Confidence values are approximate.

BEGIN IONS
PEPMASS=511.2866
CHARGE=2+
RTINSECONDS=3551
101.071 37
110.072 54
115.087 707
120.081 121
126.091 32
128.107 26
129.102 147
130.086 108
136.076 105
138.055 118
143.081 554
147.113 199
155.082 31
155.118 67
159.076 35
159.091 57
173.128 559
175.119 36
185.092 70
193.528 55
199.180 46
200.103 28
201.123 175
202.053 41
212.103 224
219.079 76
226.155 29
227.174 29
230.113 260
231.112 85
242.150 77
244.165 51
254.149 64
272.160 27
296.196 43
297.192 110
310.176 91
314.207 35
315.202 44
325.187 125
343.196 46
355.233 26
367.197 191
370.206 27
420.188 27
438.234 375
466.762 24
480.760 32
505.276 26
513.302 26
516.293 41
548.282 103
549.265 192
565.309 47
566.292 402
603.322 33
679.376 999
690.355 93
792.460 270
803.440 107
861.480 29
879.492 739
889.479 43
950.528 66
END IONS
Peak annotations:
147.113  y1
310.176  y2
367.197  y3
438.234  y4
566.292  y5
679.376  y6
792.460  y7
879.492  y8
950.528  y9
143.081  b2
230.113  b3
343.196  b4
129.102  y1-H2O
130.086  y1-NH3
549.265  y5-NH3
861.480  y8-H2O
466.762  y9-H2O^2
212.103  b3-H2O
325.187  b4-H2O
115.087  a2
315.202  a4
159.076  int AS
173.128  int SL-CO
199.180  int LL-CO
200.103  int QA
201.123  int SL
227.174  int LL
242.150  int LQ
254.149  int ASL-H2O
272.160  int ASL
296.196  int SLL-H2O
314.207  int SLL
355.233  int LLQ
370.206  int LQAG
420.188  int QAGY
101.071  Q immonium
136.076  Y immonium
Peptide: AASLLQAGYK (99%)
Modifications: none
Elemental formula: C46H76N12O14
Calculated monoisotopic mass: 1020.5604 Da
Precursor error: -1.7 ppm
Bond coverage: 9 of 9
Organism: Homo sapiens
Stretches of unproven order: none

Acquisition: In terms of species, the sample is from Homo sapiens. Sample conditions: extract: depleted plasma, basic reversed-phase peptide fraction; fraction: 8. The peptide ions were fragmented by HCD.